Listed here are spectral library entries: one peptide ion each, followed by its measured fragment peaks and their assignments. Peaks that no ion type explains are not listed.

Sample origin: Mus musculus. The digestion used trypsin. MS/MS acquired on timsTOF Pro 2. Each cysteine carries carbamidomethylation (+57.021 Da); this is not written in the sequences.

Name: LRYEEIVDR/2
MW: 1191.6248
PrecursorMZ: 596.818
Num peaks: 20
253.163 33 b2-NH3+
270.191 10 b2+
290.145 18 y2+
372.191 18 y3-NH3+
389.212 15 y3+
502.297 16 y4+
535.238 14 int. YEEI
562.297 29 b4+
578.251 16 int. RYEE
588.310 21 precursor-NH3++
631.329 45 y5+
691.336 64 b5+
760.383 79 y6+
804.433 34 b6+
875.492 17 a7+
903.486 26 b7+
906.430 13 y7-NH3+
923.449 95 y7+
1018.520 100 b8+
1062.517 34 y8-NH3+
Estimated confidence: 0.99

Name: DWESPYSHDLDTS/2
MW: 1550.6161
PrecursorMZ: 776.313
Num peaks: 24
274.115 100 a2+
284.103 20 b2-H2O+
302.110 93 b2+
413.143 8 b3-H2O+
431.152 63 b3+
500.176 8 b4-H2O+
518.185 31 b4+
600.235 11 int. PYSHD
669.279 7 y6-H2O+
673.271 7 b11++
687.285 36 y6+
713.323 9 int. PYSHDL
774.323 20 y7+
937.384 9 y8+
1016.428 27 y9-H2O+
1034.443 93 y9+
1103.469 14 y10-H2O+
1117.421 7 b9+
1118.427 7 b9+ iso1
1121.478 79 y10+
1230.496 12 b10+
1232.506 8 y11-H2O+
1250.517 31 y11+
1345.528 15 b11+
Estimated confidence: 0.99